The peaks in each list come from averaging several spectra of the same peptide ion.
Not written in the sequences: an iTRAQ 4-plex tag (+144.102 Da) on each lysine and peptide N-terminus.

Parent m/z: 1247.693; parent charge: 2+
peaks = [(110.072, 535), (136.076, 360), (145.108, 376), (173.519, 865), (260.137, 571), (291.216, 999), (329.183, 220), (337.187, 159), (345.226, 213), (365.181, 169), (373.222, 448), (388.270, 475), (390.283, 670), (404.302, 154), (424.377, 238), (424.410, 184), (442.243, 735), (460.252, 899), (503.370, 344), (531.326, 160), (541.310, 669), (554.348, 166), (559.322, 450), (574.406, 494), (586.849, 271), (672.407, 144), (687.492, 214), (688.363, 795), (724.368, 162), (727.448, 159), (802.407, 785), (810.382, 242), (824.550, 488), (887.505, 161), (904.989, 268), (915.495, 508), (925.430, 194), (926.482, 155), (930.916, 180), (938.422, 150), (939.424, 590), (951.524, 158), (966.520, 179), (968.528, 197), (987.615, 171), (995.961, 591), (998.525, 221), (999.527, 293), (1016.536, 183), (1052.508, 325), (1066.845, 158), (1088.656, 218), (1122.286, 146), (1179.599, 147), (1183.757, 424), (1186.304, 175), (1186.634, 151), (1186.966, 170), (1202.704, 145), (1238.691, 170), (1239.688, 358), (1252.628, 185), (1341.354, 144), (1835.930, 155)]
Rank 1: DISVENLTYLNTYHLAIVK [99%]
Modified residues: only the fixed ones
Formula: C109[13C]6H184N26[15N]2O33
Matched intensity: 61%
Bond coverage: 18 of 18
Protein match: Merozoite surface protein P92 (PF92, Q8ID66)
Location: 270-288
Fragment annotation: 110.07 immonium H; 136.08 immonium Y; 145.11 whole tag; 260.14 b1; 291.22 y1; 329.18 int. NLT; 345.23 a2; 373.22 b2; 390.28 y2; 442.24 b3-H2O; 460.25 b3; 503.37 y3; 531.33 a4; 541.31 b4-H2O; 559.32 b4; 574.41 y4; 687.49 y5; 688.36 b5; 802.41 b6; 824.55 y6; 887.51 a7; 915.50 b7; 968.53 y15²⁺; 987.62 y7; 998.53 b8-H2O; 999.53 b8-NH3; 1016.54 b8; 1088.66 y8; 1179.60 b9; 1202.70 y9; 1238.69 prec-H2O²⁺

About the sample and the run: Species of origin: Plasmodium falciparum. Fragment ions were generated by HCD.